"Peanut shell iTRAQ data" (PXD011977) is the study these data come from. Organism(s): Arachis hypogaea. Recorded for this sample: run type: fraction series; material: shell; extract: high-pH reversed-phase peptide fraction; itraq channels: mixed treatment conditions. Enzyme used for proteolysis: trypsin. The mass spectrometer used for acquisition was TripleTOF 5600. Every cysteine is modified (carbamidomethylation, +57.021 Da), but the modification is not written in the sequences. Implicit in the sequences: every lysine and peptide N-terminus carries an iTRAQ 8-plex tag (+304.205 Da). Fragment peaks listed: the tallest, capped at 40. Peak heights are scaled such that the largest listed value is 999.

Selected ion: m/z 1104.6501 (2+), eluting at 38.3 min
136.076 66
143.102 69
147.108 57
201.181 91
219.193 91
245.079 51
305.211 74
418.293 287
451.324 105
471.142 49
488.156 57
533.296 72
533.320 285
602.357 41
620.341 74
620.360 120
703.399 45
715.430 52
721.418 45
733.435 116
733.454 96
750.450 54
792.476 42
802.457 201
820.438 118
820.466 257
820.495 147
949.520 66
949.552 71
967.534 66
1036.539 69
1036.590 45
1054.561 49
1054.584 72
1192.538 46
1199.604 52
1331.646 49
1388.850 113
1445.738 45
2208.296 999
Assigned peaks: {"b1+": 418.293, "y1+": 451.324, "b2+": 533.320, "b4-H2O+": 703.399, "b4+": 721.418, "y4-NH3+": 733.435, "a5+": 792.476, "b5-H2O+": 802.457, "b5+": 820.466, "y10+": 1388.850, "precursor+": 2208.296}
Call: IDTSVPVEVTIGELK
ID confidence: 0.90
Other possibilities: none
Mods: only the fixed ones
Error: -0.8 ppm
Explained intensity: 55%
Backbone bonds with an ion: 5 of 14
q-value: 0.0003
Precursor neutral mass: 2207.286 Da
Residues the ladder does not order: T3-S4, P6-L14